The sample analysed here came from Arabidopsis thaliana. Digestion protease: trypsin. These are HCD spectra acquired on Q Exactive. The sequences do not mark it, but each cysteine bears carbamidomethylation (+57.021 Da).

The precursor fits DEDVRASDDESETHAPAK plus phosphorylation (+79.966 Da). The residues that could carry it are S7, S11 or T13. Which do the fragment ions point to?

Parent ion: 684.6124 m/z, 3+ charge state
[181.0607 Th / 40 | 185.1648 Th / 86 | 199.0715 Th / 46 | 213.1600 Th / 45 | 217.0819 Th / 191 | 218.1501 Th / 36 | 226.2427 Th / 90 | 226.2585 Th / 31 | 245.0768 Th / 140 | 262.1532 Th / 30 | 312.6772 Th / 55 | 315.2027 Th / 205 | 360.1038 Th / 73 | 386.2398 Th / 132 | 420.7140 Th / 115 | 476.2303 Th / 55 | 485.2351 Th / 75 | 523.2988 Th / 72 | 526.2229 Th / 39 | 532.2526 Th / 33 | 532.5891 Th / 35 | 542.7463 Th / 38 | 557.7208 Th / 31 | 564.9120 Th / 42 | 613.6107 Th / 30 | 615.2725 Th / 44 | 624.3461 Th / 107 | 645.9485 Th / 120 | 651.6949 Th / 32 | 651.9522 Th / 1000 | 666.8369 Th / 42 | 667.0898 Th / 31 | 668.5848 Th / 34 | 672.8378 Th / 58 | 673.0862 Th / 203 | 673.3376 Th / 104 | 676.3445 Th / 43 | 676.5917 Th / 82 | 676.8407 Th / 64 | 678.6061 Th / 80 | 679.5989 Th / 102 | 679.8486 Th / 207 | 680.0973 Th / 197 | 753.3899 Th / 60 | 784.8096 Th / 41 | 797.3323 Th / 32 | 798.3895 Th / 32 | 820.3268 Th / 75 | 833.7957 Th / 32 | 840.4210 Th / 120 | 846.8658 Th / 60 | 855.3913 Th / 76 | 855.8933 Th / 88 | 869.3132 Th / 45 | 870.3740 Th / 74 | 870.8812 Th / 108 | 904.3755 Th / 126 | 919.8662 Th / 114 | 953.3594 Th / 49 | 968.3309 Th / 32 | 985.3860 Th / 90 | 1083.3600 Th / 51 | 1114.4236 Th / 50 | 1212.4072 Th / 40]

The peptide is DEDVRAS[Phospho]DDESETHAPAK; the site is S7. Judged by y8 2+ at 420.7140, y9 2+ at 485.2351 and y8 at 840.4210, the fit is to S7 and not to S11. y8 2+ at 420.7140, y6 at 624.3461 and y8 at 840.4210 can be matched with the modification on S7, but not with it on T13.

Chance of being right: 0.99
Peak identities: 217.08 [a2] | 218.15 [y2] | 245.08 [b2] | 262.15 [y5 2+] | 312.68 [y6 2+] | 315.20 [y3] | 360.10 [b3] | 386.24 [y4] | 420.71 [y8 2+] | 476.23 [y9-H2O 2+] | 485.24 [y9 2+] | 523.30 [y5] | 542.75 [y10 2+] | 557.72 [b10-H3PO4 2+] | 564.91 [y15 3+] | 615.27 [b5] | 624.35 [y6] | 651.95 [parent-H3PO4 3+] | 678.61 [parent-H2O 3+] | 753.39 [y7] | 784.81 [b14-H3PO4 2+] | 797.33 [y14 2+] | 820.33 [b15-H3PO4 2+] | 833.80 [b14 2+] | 840.42 [y8] | 846.87 [y15 2+] | 855.39 [y16-H3PO4 2+] | 855.89 [y16-H3PO4 2+ isotope] | 869.31 [b15 2+] | 904.38 [y16 2+] | 953.36 [b17 2+] | 968.33 [b8] | 985.39 [b9-H3PO4] | 1083.36 [b9] | 1114.42 [b10-H3PO4] | 1212.41 [b10]